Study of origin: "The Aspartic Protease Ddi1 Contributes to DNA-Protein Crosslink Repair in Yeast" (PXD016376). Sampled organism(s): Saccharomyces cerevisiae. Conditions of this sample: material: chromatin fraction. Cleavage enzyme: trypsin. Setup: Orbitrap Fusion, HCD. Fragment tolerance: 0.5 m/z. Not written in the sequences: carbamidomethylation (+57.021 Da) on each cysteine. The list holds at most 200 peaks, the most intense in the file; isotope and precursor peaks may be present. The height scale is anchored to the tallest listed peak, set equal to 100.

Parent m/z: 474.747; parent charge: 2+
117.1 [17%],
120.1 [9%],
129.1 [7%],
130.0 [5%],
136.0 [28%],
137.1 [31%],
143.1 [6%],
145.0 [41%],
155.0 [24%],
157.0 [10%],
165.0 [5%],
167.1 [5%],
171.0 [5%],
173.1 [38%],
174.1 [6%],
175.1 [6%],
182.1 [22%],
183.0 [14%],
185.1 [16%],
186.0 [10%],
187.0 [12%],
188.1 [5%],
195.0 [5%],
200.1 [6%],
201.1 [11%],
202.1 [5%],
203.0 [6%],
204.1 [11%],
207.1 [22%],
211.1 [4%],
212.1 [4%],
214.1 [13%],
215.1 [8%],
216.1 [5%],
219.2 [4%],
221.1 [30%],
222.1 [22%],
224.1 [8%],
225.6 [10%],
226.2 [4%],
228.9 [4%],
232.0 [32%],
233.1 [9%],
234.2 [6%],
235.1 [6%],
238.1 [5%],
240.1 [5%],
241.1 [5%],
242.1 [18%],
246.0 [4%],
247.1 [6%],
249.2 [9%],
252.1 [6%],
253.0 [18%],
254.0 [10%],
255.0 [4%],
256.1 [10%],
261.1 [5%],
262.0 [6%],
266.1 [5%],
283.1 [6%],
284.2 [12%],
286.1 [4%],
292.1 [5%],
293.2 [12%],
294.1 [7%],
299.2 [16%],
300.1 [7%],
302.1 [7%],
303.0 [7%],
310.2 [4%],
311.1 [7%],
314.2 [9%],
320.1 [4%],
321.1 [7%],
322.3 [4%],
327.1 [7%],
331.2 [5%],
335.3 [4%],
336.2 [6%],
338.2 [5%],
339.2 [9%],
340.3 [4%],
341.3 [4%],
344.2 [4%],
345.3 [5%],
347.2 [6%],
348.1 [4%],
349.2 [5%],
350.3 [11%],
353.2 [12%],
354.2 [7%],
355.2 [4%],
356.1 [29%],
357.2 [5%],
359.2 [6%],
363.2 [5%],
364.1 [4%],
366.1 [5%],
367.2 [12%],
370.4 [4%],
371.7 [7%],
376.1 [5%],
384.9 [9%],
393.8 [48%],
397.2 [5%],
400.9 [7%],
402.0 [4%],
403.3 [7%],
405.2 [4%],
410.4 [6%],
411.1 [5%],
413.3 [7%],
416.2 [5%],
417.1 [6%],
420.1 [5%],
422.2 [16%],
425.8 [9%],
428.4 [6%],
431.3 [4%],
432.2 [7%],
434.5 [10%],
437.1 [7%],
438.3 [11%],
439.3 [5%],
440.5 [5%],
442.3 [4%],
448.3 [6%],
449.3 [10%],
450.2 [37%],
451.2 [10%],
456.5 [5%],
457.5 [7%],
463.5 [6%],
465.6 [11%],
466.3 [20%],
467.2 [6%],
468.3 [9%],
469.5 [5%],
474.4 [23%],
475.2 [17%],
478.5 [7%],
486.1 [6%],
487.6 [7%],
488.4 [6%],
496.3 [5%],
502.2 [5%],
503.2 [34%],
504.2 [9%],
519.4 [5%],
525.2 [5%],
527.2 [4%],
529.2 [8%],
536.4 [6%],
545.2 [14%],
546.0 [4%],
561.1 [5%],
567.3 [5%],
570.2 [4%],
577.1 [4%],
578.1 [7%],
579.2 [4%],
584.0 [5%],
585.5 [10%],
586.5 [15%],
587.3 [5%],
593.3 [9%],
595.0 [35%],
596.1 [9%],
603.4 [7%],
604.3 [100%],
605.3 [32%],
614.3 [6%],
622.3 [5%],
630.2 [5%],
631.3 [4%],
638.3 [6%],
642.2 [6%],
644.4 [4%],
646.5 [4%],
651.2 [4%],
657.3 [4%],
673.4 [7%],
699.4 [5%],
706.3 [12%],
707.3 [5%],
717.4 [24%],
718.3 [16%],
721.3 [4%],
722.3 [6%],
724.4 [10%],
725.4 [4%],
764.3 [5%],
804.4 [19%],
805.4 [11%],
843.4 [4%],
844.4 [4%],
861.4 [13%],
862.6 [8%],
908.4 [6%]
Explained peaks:
117.1: a2
120.1: immonium F
137.1: y1-H2O
145.0: b2
155.0: y1
204.1: a3
214.1: b3-H2O
224.1: y2-H2O
232.0: b3
242.1: y2
327.1: b4-H2O
339.2: y3-NH3
356.1: y3
357.2: y3 M+1
503.2: y4
504.2: y4 M+1
593.3: b6
604.3: y5
605.3: y5 M+1
699.4: y6-H2O
717.4: y6
804.4: y7
805.4: y7 M+1
861.4: y8
862.6: y8 M+1
Top hit: SGSLTFNSK[+8.0142]
Posterior probability: 99%
Alternative assignments: none
Modifications: a heavy SILAC label on K9
Chemical formula: C34[13C]6H65N9[15N]2O15
Calculated monoisotopic mass: 947.4804 Da
Cleavages seen: 8 of 8
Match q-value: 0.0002
Neutral mass: 947.479 Da
Residues the ladder does not order: none